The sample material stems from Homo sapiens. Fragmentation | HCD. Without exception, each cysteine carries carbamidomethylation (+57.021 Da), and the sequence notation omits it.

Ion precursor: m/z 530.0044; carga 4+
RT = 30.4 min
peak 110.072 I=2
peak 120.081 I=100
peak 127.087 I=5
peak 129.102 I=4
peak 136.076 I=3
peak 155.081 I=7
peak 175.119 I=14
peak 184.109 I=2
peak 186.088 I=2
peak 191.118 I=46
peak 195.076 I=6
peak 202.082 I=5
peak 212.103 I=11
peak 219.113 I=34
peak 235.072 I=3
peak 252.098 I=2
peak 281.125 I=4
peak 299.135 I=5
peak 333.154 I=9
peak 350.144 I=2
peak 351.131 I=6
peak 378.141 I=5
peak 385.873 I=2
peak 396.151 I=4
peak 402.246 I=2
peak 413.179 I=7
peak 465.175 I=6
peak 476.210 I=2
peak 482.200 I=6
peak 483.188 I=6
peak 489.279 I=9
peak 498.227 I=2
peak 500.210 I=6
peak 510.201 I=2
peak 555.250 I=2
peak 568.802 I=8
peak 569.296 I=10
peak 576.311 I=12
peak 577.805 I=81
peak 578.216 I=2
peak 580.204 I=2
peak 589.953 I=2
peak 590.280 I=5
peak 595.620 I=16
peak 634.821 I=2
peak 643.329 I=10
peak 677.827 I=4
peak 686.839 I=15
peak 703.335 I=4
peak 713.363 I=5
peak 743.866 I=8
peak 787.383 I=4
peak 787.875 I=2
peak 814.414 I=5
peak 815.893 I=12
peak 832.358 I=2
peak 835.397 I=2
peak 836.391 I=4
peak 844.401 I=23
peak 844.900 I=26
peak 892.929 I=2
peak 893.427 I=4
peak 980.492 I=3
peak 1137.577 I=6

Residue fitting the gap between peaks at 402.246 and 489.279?
It works out to 87.033, which fits serine (S) (residue mass 87.032).

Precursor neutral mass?
2115.988 Da [(m/z − 1.00728) × 4].

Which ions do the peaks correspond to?
110.072 is Imm-H; 120.081 is Imm-F; 127.087 is int PG-28; 155.081 is int PG; 175.119 is y1; 184.109 is int NP-28; 186.088 is int AN; 191.118 is a2; 202.082 is int SN; 212.103 is int NP; 219.113 is b2; 299.135 is int PGGS; 333.154 is b3; 402.246 is y3; 413.179 is b4-17; 489.279 is y4; 500.210 is int PGGSNS; 568.802 is y10-18^2+; 569.296 is y10-17^2+; 576.311 is y5; 577.805 is y10^2+; 595.620 is y17^3+; 643.329 is y11^2+; 686.839 is y12^2+; 713.363 is y6; 743.866 is y13^2+; 787.383 is y14^2+; 814.414 is y7; 815.893 is y15^2+; 832.358 is b9; 835.397 is y16-18^2+; 844.401 is y16^2+; 844.900 is y16^2+ isotope; 892.929 is y17^2+; 1137.577 is y10-17

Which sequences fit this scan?
FANPGGSNSMPSRTHSSVQR
ID confidence: 99%
Close rivals: -

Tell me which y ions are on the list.
y1, y3, y4, y5, y6, y7, y10, y11, y12, y13, y14, y15, y16 and y17.

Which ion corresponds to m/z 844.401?
The annotation at m/z 844.401 is y16^2+, which stands for the last 16 residues (GGSNSMPSRTHSSVQR), charge 2+.

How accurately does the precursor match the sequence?
We calculate m/z 530.0040, so the error is +0.8 ppm.